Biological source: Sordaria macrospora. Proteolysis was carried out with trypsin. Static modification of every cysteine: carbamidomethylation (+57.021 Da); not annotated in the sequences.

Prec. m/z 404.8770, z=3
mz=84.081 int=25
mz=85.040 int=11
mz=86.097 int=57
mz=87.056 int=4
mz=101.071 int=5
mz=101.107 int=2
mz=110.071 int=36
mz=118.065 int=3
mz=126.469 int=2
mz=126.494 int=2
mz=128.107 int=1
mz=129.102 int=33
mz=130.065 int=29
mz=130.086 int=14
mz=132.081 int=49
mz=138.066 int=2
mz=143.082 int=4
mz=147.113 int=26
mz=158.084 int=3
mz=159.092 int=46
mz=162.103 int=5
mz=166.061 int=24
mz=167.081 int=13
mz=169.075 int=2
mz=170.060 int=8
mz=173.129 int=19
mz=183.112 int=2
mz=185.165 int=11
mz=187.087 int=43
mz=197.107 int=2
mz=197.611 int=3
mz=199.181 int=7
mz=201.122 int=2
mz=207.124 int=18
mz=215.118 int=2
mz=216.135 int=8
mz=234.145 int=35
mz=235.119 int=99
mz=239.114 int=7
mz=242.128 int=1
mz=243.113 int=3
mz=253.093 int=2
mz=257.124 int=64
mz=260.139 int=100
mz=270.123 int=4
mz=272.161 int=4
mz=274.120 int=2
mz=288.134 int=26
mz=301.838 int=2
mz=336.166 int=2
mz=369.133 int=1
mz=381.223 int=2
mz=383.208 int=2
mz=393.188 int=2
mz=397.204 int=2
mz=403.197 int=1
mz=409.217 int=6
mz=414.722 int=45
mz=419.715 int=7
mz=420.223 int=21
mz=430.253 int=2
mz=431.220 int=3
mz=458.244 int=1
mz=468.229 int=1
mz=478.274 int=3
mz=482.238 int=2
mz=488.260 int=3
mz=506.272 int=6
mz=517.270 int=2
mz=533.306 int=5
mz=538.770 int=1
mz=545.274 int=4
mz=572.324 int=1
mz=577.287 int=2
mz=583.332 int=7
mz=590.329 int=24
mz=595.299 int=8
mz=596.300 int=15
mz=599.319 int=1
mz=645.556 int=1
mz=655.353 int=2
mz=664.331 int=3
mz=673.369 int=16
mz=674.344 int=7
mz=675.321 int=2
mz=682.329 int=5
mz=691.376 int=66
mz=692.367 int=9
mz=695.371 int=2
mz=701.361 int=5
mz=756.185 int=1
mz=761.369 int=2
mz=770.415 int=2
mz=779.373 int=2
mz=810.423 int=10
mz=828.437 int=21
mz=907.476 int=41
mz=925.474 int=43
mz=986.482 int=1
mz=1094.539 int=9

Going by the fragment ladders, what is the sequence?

Charge 3+ and m/z 404.8770 put the neutral mass of the precursor at 1211.609 Da.

From the C-terminus, the y series, with water plus one proton (19.018) as its origin:
y1 147.113: +128.095 = K
y2 234.145: +87.032 = S
y3 420.223: +186.078 = W
y4 533.306: +113.083 = L/I
y5 590.329: +57.023 = G
y6 691.376: +101.047 = T
y7 828.437: +137.061 = H
What remains between the final y ion and the whole peptide (MH+)? 384.18 = a gap of unknown composition

Reading, N- to C-terminus: {384.18}HTGLWSK (unresolved stretches are given as masses). Mass does not tell L from I, so L stands for either.

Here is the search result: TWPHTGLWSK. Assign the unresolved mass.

TWP weighs 384.180, for the gap of 384.18.
Peptide mass: 1211.609 Da (calculated).

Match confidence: 98%
Fragment assignments:
y1 147.11
y2 234.15
y3 420.22
y4 533.31
y5 590.33
y6 691.38
y7 828.44
y7(2+) 414.72
b2 288.13
b7(2+) 397.20
y1-H2O 129.10
y1-NH3 130.09
y2-H2O 216.14
y3-NH3 403.20
y5-H2O 572.32
y6-H2O 673.37
y6-NH3 674.34
y7-H2O 810.42
y8-H2O 907.48
y9-NH3 1094.54
b2-H2O 270.12
a2 260.14
internal PH-CO 207.12
internal PH 235.12
internal HT 239.11
internal TGL 272.16
internal WS 274.12
internal PHT 336.17
internal PHTG 393.19
internal HTGL 409.22
internal PHTGL 506.27
immonium K-NH3 84.08
immonium L/I 86.10
immonium K 101.11
immonium H 110.07
immonium W 159.09